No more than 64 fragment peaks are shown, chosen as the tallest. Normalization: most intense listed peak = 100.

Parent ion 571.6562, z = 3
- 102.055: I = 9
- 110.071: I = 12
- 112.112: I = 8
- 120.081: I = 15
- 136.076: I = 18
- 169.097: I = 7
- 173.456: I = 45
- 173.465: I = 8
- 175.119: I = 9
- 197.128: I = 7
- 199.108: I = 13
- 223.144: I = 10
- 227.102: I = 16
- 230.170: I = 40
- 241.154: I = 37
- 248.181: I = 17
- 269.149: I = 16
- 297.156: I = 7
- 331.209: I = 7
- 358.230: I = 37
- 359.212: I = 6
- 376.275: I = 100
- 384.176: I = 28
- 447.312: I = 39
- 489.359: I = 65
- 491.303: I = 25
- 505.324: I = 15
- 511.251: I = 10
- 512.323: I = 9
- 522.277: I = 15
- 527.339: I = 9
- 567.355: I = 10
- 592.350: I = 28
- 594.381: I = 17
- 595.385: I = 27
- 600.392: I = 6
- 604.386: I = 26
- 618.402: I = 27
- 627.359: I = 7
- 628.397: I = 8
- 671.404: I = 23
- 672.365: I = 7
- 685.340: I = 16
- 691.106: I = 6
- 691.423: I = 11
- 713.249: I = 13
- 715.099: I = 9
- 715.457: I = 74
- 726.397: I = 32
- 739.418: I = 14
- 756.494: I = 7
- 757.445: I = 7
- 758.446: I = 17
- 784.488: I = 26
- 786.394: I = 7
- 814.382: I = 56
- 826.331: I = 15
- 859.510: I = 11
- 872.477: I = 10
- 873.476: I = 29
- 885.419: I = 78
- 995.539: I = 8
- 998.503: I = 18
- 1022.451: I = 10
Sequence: [TMT6plex]-EYYEALPELK[TMT6plex] - 99%
Chemical formula: C75[13C]8H127N13[15N]2O23; Intensity explained: 43%; Backbone bonds with an ion: 9 of 9; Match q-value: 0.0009; Taxon: Homo sapiens; Neutral mass: 1711.947 Da; Residues whose order the peaks leave open: none
Fragment ions:
376.275 → y1
489.359 → y2
618.402 → y3
715.457 → y4
358.230 → y4^2
359.212 → b1
522.277 → b2
685.340 → b3
814.382 → b4
885.419 → b5
998.503 → b6
600.392 → y3-H2O
102.055 → imm E
136.076 → imm Y
230.170 → tag ion

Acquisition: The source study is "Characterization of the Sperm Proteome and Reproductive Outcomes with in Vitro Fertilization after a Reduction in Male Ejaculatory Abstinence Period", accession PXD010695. The sample was prepared from Homo sapiens. The peptides result from digestion with trypsin. Precursors were fragmented using HCD; instrument: Orbitrap Fusion.